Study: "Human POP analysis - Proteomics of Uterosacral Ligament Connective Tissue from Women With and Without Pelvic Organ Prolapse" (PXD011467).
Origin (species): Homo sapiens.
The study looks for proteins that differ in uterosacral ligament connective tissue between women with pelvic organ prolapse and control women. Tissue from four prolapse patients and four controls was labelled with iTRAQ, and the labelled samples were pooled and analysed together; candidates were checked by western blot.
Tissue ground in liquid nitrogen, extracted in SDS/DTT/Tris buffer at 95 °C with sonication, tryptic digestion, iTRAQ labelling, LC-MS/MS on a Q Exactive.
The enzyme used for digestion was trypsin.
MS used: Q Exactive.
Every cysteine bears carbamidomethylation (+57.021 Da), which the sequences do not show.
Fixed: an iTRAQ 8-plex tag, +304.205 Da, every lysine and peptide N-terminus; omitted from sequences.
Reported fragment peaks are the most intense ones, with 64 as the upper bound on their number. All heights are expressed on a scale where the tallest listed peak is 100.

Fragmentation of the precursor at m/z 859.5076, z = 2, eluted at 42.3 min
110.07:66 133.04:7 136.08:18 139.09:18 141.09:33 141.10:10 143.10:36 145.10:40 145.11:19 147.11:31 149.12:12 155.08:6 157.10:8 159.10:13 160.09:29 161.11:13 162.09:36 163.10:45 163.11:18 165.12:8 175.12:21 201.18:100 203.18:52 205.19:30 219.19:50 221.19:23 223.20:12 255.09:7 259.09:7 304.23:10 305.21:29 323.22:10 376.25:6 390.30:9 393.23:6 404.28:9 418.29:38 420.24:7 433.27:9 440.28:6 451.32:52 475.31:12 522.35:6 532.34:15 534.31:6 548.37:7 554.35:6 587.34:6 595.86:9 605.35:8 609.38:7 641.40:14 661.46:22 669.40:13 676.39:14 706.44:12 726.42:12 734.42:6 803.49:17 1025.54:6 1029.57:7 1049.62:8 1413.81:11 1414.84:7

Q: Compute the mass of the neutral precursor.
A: The m/z less the proton mass (1.00728), all multiplied by 2, is 1717.001 Da.

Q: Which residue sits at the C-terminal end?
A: K, that is, lysine.

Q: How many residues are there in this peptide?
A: The peptide is 11 residues long.

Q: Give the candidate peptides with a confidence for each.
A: LGGHGPSFPLK
Reliability: 99%

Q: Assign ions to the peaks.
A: Imm-H at 110.07, whole tag at 305.21, a1 at 390.30, b1 at 418.29, y1 at 451.32, b2 at 475.31, b3 at 532.34, a4 at 641.40, y3 at 661.46, b4 at 669.40, b5 at 726.42, y7 at 1049.62